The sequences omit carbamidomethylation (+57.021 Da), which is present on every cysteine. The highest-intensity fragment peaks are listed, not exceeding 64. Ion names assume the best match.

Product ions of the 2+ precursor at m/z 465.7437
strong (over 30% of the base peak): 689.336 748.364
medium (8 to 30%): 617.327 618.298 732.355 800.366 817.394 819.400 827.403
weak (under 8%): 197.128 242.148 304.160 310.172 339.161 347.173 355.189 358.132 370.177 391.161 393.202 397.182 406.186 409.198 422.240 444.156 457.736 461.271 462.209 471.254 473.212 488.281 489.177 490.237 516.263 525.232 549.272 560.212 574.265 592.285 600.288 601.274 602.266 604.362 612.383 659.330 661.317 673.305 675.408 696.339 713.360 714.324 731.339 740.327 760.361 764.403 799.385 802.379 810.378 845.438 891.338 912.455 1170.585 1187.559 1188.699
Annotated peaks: y2 +ER (304.160), y3 +W (490.237), y4 +Q (618.298), y5 +A (689.336), y6 +Q (817.394), y6^2+ (409.198), b2 +LQ (242.148), y3-NH3 (473.212), y4-H2O (600.288), y4-NH3 (601.274), y6-H2O (799.385), y6-NH3 (800.366)
Call: LQAQWER
Assignment confidence: 0.95
Other contenders: -
Modifications: none
Formula: C41H63N13O12
Share of listed intensity explained: 42%
Backbone bonds with an ion: 5 of 6
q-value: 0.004
Observed mass: 929.473 Da
Order taken from the database: E6-R7

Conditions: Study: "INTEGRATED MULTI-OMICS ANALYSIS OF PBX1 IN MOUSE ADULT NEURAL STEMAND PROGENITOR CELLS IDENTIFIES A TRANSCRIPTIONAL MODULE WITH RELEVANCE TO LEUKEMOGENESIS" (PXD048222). Taxonomy: Mus musculus. Digested with trypsin. Measurements were performed with timsTOF Pro 2 as the instrument. Fragments with a clear isotope pattern were recalculated as singly charged ions.